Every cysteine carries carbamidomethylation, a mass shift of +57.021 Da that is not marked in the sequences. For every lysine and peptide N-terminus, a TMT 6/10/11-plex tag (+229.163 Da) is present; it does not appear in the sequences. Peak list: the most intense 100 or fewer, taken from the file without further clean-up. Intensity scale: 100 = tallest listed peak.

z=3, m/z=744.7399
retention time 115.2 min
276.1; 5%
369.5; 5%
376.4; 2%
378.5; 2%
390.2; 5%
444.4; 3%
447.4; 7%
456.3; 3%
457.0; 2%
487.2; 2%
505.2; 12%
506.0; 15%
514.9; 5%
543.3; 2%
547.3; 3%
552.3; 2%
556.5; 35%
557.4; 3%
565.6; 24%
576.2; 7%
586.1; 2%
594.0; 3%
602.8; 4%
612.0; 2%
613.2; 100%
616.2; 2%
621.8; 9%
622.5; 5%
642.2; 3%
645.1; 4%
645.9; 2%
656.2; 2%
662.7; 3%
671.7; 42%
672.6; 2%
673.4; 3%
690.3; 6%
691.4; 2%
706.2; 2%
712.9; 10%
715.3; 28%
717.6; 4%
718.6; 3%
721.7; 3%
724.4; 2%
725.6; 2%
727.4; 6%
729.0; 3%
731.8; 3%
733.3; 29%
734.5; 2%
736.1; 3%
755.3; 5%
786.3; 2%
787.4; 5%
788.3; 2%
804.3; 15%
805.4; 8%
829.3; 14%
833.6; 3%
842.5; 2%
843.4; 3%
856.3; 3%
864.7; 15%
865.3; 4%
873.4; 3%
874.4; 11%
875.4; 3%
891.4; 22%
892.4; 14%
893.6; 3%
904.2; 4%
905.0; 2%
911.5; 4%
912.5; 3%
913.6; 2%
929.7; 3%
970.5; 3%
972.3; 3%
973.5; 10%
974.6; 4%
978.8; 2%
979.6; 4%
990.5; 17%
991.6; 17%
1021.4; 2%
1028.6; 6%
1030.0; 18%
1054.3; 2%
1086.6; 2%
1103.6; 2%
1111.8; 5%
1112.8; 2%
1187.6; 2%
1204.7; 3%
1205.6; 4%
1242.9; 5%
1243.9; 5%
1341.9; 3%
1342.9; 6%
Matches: {"TLPTLSSVTIVSNNADNTR": "confident"}
Mods: only the fixed ones; Chemical formula: C91[13C]4H163N26[15N]O34; Calculated mass: 2231.1960 Da; Precursor mass error: +0.8 ppm; Share of listed intensity explained: 64%; Bonds covered: 14 of 18; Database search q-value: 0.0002; Protein's organism: Paratrimastix pyriformis; Precursor neutral mass: 2231.198 Da; Residues the ladder does not order: T1-L2, P3-S6
Annotated peaks: y2 +TR = 276.1 | y3 +N = 390.2 | y4 +D = 505.2 | y5 +A = 576.2 | y6 +N = 690.3 | y7 +N = 804.3 | y8 +S = 891.4 | y9 +V = 990.5 | y10 +I = 1103.6 | y11 +T = 1204.7 | y11²⁺ = 602.8 | b2 +TL = 444.4 | b6 = 842.5 | b7 +S = 929.7 | b8 +V = 1028.6 | b9²⁺ +T = 565.6 | b10 +I = 1242.9 | b10²⁺ = 621.8 | b11 +V = 1341.9 | b11²⁺ = 671.7 | b12²⁺ +S = 715.3 | b14²⁺ +NN = 829.3 | b15²⁺ +A = 864.7 | b18²⁺ +DNT = 1030.0 | y8-H2O = 873.4 | y8-NH3 = 874.4 | y9-NH3 = 973.5 | b7-H2O = 911.5 | b9-H2O²⁺ = 556.5 | b10-H2O²⁺ = 613.2 | y6 iso1 = 691.4 | y7 iso1 = 805.4 | y8-NH3 iso1 = 875.4 | y8 iso1 = 892.4 | y9-NH3 iso1 = 974.6

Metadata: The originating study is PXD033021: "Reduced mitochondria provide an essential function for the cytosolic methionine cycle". The sample was prepared from Paratrimastix pyriformis. Experimental condition: material: cells; tmt channels: differential centrifugation subcellular fractions (LOPIT). Protein digestion was performed with trypsin. The measurements used Orbitrap Fusion as the mass spectrometer and CID for fragmentation. Fragment tolerance: 0.5 m/z.